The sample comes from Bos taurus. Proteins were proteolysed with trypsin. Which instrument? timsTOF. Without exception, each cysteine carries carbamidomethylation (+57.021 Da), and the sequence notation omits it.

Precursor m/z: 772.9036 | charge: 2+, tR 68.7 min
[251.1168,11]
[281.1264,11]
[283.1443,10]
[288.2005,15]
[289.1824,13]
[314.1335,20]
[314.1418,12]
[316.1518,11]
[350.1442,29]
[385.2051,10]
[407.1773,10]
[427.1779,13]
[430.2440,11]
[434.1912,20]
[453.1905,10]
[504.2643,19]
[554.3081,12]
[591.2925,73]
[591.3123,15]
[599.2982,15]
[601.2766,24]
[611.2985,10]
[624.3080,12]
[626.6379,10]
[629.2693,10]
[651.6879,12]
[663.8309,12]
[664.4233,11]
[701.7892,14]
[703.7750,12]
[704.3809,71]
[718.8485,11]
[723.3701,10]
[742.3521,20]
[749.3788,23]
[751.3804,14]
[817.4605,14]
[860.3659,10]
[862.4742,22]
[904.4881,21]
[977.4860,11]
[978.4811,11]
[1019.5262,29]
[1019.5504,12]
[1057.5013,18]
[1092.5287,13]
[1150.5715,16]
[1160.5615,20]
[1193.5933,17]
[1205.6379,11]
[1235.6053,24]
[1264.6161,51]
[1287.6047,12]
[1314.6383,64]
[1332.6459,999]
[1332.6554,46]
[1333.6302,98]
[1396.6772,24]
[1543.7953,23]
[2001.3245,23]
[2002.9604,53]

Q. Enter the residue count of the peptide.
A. 14 residues.

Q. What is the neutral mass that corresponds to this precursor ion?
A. Mass (neutral) 1543.793 Da, computed as (m/z − 1.00728) × 2.

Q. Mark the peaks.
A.
m/z 504.2643: y4+
m/z 591.2925: y5+ +S
m/z 704.3809: y6+ +L
m/z 817.4605: y7+ +L
m/z 904.4881: y8+ +S
m/z 1019.5262: y9+ +D
m/z 1235.6053: y11+ +SE
m/z 1332.6554: y12+ +P
m/z 723.3701: y13++ +I
m/z 1314.6383: y12-H2O+

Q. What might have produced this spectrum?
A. VIPSEDSLLSEVEK, probability 99%

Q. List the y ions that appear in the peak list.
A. y4, y5, y6, y7, y8, y9, y11, y12 and y13.

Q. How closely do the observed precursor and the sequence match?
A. From the calculated m/z, 772.9063, an error of -3.5 ppm follows.

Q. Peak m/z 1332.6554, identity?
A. At m/z 1332.6554 the ion is y12+, which denotes the last 12 residues (PSEDSLLSEVEK), charge 1+.